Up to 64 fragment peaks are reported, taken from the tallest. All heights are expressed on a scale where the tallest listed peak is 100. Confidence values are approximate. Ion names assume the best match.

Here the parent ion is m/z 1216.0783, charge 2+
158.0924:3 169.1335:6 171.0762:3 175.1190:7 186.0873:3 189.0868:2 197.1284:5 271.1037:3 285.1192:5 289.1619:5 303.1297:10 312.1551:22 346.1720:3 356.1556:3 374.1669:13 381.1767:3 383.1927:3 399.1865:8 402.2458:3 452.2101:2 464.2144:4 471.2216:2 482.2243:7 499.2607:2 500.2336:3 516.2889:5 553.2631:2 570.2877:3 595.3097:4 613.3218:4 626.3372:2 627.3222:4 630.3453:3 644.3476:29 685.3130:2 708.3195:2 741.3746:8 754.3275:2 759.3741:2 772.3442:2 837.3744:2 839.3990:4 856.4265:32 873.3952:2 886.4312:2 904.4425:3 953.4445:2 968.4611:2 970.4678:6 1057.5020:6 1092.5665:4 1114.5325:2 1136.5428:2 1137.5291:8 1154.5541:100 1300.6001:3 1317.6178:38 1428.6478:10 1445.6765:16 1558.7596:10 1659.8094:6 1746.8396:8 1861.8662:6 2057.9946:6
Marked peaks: 175.1190 y1 +R | 289.1619 y2 +N | 402.2458 y3 +L | 516.2889 y4 +N | 644.3476 y5 +Q | 759.3741 y6 +D | 856.4265 y7 +P | 970.4678 y8 +N | 1057.5020 y9 +S | 1154.5541 y10 +P | 1317.6178 y11 +Y | 1445.6765 y12 +Q | 1558.7596 y13 +L | 1659.8094 y14 +T | 1746.8396 y15 +S | 1861.8662 y16 +D | 2057.9946 y18 +PV | 189.0868 b2 +ST | 303.1297 b3 +N | 374.1669 b4 +A | 471.2216 b5 +P | 570.2877 b6 +V | 685.3130 b7 +D | 772.3442 b8 +S | 873.3952 b9 +T | 1114.5325 b11 +LQ | 158.0924 y1-NH3 | 499.2607 y4-NH3 | 627.3222 y5-NH3 | 839.3990 y7-NH3 | 953.4445 y8-NH3 | 1136.5428 y10-H2O | 1137.5291 y10-NH3 | 1300.6001 y11-NH3 | 1428.6478 y12-NH3 | 171.0762 b2-H2O | 285.1192 b3-H2O | 356.1556 b4-H2O | 553.2631 b6-NH3 | 968.4611 b10-H2O | 346.1720 a4 | 169.1335 int. PV-CO | 186.0873 int. NA | 197.1284 int. PV | 312.1551 int. PVD | 383.1927 int. APVD | 399.1865 int. PVDS | 500.2336 int. PVDST | 613.3218 int. PVDSTL
Peptide: STNAPVDSTLQYPSNPDQNLNR (firm, 99%)
Formula: C101H159N31O39
Calculated monoisotopic mass: 2430.1411 Da
Error: +0.4 ppm
Neutral mass: 2430.142 Da
Cleavage: one end was not made by the enzyme
Stretches of unproven order: S1-T2

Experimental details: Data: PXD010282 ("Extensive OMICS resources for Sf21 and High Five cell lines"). The study covers Spodoptera frugiperda and Trichoplusia ni. Conditions of this sample: strain: Sf21; material: cells; extract: tryptic peptides, high pH reversed-phase prefractionated; method: MaxQuant Andromeda peak list, HCD FTMS. Digestion of the proteins employed trypsin. Fragment m/z values are singly charged equivalents where a charge could be assigned, and as recorded otherwise.